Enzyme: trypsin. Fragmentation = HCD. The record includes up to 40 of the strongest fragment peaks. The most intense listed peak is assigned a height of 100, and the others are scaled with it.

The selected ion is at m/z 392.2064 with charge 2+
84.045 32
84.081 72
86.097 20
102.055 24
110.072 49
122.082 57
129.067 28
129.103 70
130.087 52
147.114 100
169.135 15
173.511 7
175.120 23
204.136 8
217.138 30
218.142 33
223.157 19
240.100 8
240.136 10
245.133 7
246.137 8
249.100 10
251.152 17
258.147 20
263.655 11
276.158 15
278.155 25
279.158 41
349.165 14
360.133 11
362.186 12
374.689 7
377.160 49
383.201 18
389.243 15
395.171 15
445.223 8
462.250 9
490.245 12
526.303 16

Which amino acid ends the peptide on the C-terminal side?
Lysine, K.

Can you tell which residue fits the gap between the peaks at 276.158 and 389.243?
A residue mass of 113.084, that of leucine or isoleucine (L/I), matches the observed gap of 113.085.

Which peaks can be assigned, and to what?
[(147.11, "y1"), (276.16, "y2"), (389.24, "y3"), (526.30, "y4"), (263.66, "y4^2+"), (395.17, "b4"), (129.10, "y1-H2O"), (130.09, "y1-NH3"), (258.15, "y2-H2O"), (240.10, "b3-H2O"), (377.16, "b4-H2O"), (490.25, "b5-H2O"), (383.20, "parent-H2O^2+"), (223.16, "HI-CO internal"), (251.15, "HI internal"), (84.05, "imm E-H2O"), (84.08, "imm K-NH3"), (86.10, "imm L/I"), (102.06, "imm E"), (110.07, "imm H")]

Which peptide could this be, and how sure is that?
DAAHIEK - fairly confident

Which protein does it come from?
DNA-directed RNA polymerase II subunit RPB1 (RPO21, P04050), residues 874 to 880.

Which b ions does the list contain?
b4.